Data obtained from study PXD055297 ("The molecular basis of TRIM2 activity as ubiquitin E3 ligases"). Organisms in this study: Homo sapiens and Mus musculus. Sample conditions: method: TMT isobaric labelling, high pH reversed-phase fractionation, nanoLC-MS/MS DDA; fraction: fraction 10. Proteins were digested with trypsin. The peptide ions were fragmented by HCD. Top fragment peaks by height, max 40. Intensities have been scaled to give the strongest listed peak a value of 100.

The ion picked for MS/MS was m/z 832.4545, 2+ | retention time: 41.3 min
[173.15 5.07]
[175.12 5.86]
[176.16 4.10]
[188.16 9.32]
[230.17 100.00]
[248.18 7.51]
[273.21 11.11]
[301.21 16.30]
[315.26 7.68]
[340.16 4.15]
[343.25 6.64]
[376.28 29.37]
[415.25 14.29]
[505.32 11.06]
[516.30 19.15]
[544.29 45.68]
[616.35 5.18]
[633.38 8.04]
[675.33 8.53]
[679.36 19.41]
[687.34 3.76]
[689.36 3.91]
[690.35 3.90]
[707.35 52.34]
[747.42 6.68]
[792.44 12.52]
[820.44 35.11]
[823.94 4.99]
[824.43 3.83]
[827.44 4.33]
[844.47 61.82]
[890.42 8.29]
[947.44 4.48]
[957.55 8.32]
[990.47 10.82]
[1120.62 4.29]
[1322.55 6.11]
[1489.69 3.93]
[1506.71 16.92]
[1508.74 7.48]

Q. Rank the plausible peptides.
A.
#1 (tmt)-ANEYLPNQEK(tmt), very strong, 99%

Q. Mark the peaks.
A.
376.28 y1
505.32 y2
633.38 y3
747.42 y4
844.47 y5
957.55 y6
1120.62 y7
301.21 b1
415.25 b2
544.29 b3
707.35 b4
820.44 b5
616.35 y3-NH3
827.44 y5-NH3
273.21 a1
516.30 a3
679.36 a4
792.44 a5
823.94 parent-NH3²⁺
340.16 int. PNQ
230.17 cleaved tag
Further peaks fit a co-eluting peptide: (tmt)-LC(cam)GDTNLNNMQR [z=2] - y1 175.12, b4 675.33, b6 890.42, y8 990.47, y11 1322.55